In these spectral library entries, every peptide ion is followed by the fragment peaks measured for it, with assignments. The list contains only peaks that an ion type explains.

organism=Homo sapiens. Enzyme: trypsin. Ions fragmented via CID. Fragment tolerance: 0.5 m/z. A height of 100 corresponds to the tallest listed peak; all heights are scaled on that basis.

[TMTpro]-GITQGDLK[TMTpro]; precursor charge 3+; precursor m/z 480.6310
282.83	9	y2^2+
340.40	2	y3^2+
343.87	15	b4-H2O^2+
352.86	9	b4^2+
362.31	2	b1
368.79	5	y4^2+
381.36	14	b5^2+
423.93	5	y5-H2O^2+
432.98	11	y5^2+
438.82	37	b6^2+
447.45	3	a2
451.41	100	y1
452.44	10	y1 M+1
475.40	11	b2
495.48	79	b7^2+
558.44	3	b3-H2O
564.45	17	y2
565.45	4	y2 M+1
576.45	13	b3
577.37	2	b3 M+1
679.51	5	y3
704.53	7	b4
705.64	2	b4 M+1
736.62	5	y4
737.61	1	y4 M+1
761.57	2	b5
876.60	26	b6
877.59	7	b6 M+1
Match confidence: 99%

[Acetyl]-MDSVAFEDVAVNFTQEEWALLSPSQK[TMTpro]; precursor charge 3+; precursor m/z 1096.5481
451.40	9	y1
475.22	8	b4
546.29	13	b5
693.44	10	b6
763.64	100	y4
764.57	41	y4 M+1
822.40	9	b7
850.62	91	y5
851.66	43	y5 M+1
937.52	8	b8
963.79	19	y6
964.75	9	y6 M+1
1036.61	23	b9
1037.61	15	b9 M+1
1041.97	48	y15^2+
1058.88	8	y7-H2O
1076.84	9	y7
1106.97	14	b19^2+
1107.67	41	b10
1108.63	21	b10 M+1
1206.68	45	b11
1233.88	19	y19^2+
1320.81	18	b12
1321.83	8	b12 M+1
1568.96	7	b14
1569.90	7	b14 M+1
Match confidence: 99%

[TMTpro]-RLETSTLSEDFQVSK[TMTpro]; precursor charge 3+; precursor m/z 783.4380
451.46	20	y1
538.51	93	y2
539.47	16	y2 M+1
553.76	6	b7^2+
637.52	51	y3
638.55	12	y3 M+1
661.83	26	b9^2+
719.21	100	b10^2+
748.56	8	y4-NH3
765.73	21	y4
766.83	12	y4 M+1
792.79	15	b11^2+
856.60	54	b12^2+
906.08	48	b13^2+
912.77	17	y5
913.71	11	y5 M+1
949.66	17	b14^2+
Match confidence: 99%

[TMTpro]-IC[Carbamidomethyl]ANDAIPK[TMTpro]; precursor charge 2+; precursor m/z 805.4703
390.40	2	a1
418.38	10	b1
451.43	10	y1
548.45	100	y2
549.41	8	y2 M+1
578.37	4	b2
649.42	3	b3
661.55	5	y3
732.57	15	y4
733.47	3	y4 M+1
763.49	3	b4
847.58	2	y5
878.63	25	b5
879.67	2	b5 M+1
949.61	18	b6
950.66	3	b6 M+1
961.70	2	y6
1032.79	4	y7
1034.73	6	a7
1045.66	2	b7-NH3
1062.70	78	b7
1063.75	14	b7 M+1
1159.79	2	b8
1192.80	9	y8
Match confidence: 99%